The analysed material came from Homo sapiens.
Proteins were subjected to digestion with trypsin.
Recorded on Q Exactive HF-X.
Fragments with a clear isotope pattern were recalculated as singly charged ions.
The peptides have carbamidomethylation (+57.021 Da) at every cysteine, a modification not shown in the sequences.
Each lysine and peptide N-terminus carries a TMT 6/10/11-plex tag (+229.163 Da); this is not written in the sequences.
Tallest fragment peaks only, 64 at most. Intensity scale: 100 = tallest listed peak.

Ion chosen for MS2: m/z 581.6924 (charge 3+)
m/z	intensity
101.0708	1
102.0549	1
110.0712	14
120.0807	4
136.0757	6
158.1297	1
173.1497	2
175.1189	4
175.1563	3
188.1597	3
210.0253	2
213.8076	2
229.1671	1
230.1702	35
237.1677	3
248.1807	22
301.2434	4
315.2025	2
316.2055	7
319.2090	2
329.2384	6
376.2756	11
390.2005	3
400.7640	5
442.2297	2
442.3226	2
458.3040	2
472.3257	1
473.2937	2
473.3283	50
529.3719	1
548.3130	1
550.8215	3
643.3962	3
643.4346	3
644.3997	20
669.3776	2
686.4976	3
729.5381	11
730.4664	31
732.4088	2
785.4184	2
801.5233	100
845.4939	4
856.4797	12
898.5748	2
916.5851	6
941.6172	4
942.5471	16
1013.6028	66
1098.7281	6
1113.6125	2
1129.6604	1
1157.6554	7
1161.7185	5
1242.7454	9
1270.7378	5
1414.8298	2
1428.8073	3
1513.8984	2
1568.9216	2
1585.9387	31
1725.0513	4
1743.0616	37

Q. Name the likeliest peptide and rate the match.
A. VKDPN[+0.9840]SGLPK
Certainty: 99%

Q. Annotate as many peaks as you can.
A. 801.5233 -> b3, 1013.6028 -> b5, 473.3283 -> y2, 1743.0616 -> precursor, 230.1702 -> intact tag, 730.4664 -> y5, 942.5471 -> y7, 376.2756 -> y1, 1242.7454 -> a8, 1157.6554 -> b7, 329.2384 -> b1, 1270.7378 -> b8, 845.4939 -> y6, 301.2434 -> a1, 643.4346 -> y4, 237.1677 -> y2²⁺, 686.4976 -> b2, 550.8215 -> b6²⁺, 898.5748 -> b4, 473.2937 -> int(KD), 1414.8298 -> y9, 1129.6604 -> a7

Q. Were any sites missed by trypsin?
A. The count is 1, after K2.

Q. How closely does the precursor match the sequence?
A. The error is +0.4 ppm relative to the theoretical m/z of 581.6922.